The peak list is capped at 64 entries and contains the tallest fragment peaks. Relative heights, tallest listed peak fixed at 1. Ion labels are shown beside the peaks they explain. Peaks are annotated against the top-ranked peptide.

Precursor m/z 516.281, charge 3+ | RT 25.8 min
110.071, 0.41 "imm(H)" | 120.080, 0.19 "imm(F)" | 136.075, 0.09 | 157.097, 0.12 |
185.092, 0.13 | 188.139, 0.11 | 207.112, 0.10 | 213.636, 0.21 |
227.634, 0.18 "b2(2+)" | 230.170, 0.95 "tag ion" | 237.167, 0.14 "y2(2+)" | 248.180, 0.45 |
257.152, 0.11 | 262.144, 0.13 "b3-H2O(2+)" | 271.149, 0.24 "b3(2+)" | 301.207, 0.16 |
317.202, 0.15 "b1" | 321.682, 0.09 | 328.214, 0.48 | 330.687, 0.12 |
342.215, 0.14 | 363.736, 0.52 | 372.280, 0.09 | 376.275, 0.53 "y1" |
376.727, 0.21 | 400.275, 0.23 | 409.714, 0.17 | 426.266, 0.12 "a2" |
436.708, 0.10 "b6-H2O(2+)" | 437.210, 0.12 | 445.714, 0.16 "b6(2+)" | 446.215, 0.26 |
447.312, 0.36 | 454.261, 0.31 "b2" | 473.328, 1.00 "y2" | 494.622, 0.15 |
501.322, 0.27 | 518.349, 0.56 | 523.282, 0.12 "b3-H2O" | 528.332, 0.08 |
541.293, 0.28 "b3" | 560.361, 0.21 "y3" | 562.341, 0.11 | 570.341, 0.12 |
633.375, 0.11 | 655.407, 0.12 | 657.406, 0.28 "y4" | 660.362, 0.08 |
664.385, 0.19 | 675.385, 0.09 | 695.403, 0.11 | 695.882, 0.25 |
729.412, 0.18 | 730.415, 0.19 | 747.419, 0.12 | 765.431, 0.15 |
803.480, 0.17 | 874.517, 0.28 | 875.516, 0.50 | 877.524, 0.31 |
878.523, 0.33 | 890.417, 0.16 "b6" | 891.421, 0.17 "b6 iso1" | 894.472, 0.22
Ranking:
1) (tmt)-SHSFSDPSPK(tmt) (confidence 99%)
Monoisotopic mass: 1545.8193 Da | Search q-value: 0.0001 | Stretches of unproven order: F4-D6

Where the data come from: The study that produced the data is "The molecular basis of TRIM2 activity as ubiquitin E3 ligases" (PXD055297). Organisms in this study: Homo sapiens and Mus musculus. The sample: method: TMT isobaric labelling, high pH reversed-phase fractionation, nanoLC-MS/MS DDA; fraction: fraction 11. Cleavage enzyme: trypsin. The fragmentation method was HCD.